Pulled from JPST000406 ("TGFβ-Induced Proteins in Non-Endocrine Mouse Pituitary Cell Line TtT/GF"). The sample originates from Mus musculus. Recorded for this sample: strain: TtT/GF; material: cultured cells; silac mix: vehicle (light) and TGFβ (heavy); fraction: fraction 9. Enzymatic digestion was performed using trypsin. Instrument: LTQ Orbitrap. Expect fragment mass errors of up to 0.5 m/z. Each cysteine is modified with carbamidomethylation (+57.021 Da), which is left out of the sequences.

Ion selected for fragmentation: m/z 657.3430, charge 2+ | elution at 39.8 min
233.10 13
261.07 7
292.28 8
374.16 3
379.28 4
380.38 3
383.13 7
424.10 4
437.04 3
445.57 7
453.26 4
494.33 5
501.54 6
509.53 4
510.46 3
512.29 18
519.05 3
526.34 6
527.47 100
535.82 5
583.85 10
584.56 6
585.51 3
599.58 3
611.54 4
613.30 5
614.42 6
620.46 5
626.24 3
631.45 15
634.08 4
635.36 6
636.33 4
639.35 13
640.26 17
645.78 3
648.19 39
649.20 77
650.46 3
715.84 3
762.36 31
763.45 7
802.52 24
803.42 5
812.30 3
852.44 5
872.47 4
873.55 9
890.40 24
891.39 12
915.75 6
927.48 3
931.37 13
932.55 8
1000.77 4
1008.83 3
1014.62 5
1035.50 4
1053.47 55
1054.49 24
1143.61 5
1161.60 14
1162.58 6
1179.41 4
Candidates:
#1 FLYQLHETEK[Label:13C(6)], almost certain
PTMs: a heavy SILAC label on K10
Formula: C55[13C]6H90N14O18
Precursor mass error: -3.4 ppm
Intensity explained: 70%
Cleavages seen: 8 of 9
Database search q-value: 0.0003
From protein: U5 small nuclear ribonucleoprotein 200 kDa helicase (Snrnp200, Q6P4T2)
Location: 359-368
Species: Mus musculus
Measured neutral mass: 1312.671 Da
Matched peaks: 233.10 [a2+], 261.07 [b2+], 383.13 [y3+], 424.10 [b3+], 512.29 [y4+], 527.47 [y8++], 583.85 [y9++], 648.19 [parent-H2O++], 649.20 [y5+], 762.36 [y6+], 763.45 [y6+ M+1], 802.52 [b6+], 803.42 [b6+ M+1], 872.47 [y7-H2O+], 890.40 [y7+], 891.39 [y7+ M+1], 931.37 [b7+], 932.55 [b7+ M+1], 1035.50 [y8-H2O+], 1053.47 [y8+], 1054.49 [y8+ M+1], 1161.60 [b9+], 1162.58 [b9+ M+1]